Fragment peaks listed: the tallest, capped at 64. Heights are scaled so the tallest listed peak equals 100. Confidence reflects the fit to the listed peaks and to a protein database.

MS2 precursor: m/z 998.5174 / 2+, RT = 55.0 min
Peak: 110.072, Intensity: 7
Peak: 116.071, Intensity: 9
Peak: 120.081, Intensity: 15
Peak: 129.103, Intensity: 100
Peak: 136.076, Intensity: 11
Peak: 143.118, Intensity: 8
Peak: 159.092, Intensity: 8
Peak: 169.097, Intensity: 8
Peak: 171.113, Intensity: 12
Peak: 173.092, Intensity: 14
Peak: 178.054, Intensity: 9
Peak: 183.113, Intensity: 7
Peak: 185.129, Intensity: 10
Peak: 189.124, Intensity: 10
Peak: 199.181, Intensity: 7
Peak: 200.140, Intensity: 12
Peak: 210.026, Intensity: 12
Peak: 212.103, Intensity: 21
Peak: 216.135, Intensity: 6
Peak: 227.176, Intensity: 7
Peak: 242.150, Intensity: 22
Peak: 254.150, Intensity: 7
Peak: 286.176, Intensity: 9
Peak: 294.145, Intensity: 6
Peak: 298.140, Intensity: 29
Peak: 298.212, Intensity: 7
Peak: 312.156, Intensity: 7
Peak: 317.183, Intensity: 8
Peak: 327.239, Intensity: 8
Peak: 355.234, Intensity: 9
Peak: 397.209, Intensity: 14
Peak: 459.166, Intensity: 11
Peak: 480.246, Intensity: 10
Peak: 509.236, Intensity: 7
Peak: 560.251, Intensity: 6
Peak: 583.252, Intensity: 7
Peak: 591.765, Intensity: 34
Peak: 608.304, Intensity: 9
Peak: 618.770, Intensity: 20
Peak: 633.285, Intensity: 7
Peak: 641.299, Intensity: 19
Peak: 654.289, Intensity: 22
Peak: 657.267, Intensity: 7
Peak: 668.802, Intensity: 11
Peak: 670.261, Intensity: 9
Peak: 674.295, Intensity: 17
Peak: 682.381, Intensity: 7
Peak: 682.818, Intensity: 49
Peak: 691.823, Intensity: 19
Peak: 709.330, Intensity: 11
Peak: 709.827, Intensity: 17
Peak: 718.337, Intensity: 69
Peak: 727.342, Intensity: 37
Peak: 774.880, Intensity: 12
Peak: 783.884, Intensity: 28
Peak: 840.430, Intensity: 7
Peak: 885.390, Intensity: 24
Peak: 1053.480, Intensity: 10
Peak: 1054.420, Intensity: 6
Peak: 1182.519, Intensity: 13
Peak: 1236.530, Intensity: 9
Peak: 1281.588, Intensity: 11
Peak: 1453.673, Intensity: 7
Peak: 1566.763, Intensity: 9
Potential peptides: {"KSPSC[+57.0215]NPNPAEVTALIAGLG": 0.99}
Calculated monoisotopic mass: 1995.0095 Da
Mass error: +5.4 ppm
Matched intensity: 64%
Bonds covered: 12 of 19
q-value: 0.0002
Precursor neutral mass: 1995.020 Da
Stretches of unproven order: K1-S2, P3-C5, P7-N8, P9-A10, A17-G18, L19-G20
Annotated peaks: 718.337 [b14-H2O++]; 682.818 [b13-H2O++]; 727.342 [b14++]; 591.765 [b11++]; 298.140 [int. PAE]; 783.884 [b15++]; 885.390 [b8]; 242.150 [int. IAG]; 212.103 [int. NP]; 691.823 [b13++]; 641.299 [b12++]; 674.295 [b6]; 397.209 [int. PAEV]; 173.092 [int. TA]; 1182.519 [b11]; 774.880 [b15-H2O++]; 171.113 [y2-H2O]; 1281.588 [b12]; 459.166 [int. PSC[+57.0215]N]; 189.124 [y2]; 1053.480 [b10]; 185.129 [int. AL]; 1566.763 [b15]; 286.176 [int. TAL]; 608.304 [int. PNPAEV]; 355.234 [int. LIAG]; 670.261 [int. PSC[+57.0215]NPN]; 169.097 [int. PA]; 317.183 [y4]; 199.181 [int. LI-CO]; 840.430 [b16++]; 1453.673 [b14]; 227.176 [int. LI]; 583.252 [b11-NH3++]; 657.267 [b6-NH3]; 298.212 [int. ALI]; 509.236 [int. PNPAE]; 216.135 [b2]; 560.251 [b5]

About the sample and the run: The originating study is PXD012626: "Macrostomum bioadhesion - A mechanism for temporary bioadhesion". The sample was prepared from Macrostomum lignano. Conditions of this sample: strain: DV1; material: tail tissue; extract: deglycosylated. Digestion: Lys-N. Fragment spectra were generated by HCD and measured on Q Exactive.